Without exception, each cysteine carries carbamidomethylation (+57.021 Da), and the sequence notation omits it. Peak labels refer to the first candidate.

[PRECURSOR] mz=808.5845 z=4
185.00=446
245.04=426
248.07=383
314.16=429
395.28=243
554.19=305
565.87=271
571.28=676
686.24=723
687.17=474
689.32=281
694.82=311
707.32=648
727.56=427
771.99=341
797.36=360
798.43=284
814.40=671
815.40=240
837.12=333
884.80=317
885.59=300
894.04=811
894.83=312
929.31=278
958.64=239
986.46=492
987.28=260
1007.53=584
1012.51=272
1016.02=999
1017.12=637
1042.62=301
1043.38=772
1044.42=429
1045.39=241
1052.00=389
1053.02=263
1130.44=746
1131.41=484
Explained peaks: 1016.02 is b16++; 894.04 is b14++; 1043.38 is y9+; 1130.44 is y10+; 686.24 is y5+; 571.28 is y4+; 814.40 is y6+; 707.32 is b11++; 986.46 is y8+; 1131.41 is y10+ 13C; 185.00 is y1+; 314.16 is y2+; 1044.42 is y9+ 13C; 771.99 is b12++; 929.31 is y7+; 1012.51 is a8+; 565.87 is y10++; 987.28 is y8+ 13C; 395.28 is b3+; 815.40 is y6+ 13C; 958.64 is b15++
Peptide matches:
1) EK(+8.01)EK(+8.01)EK(+8.01)EDDEEEEDEDASGGDQDQEER(+10.01) (99%)
Chemical formula: C99[13C]24H189N25[15N]10O65 | Mass error: +0.6 ppm | Share of listed intensity explained: 60% | Neutral mass: 3230.309 Da

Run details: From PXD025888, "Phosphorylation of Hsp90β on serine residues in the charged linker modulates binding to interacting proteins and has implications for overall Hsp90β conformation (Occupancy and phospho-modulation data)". Source organism: Homo sapiens. Data were collected on Orbitrap Fusion. Low-resolution MS/MS; allow 0.5 m/z on fragment masses.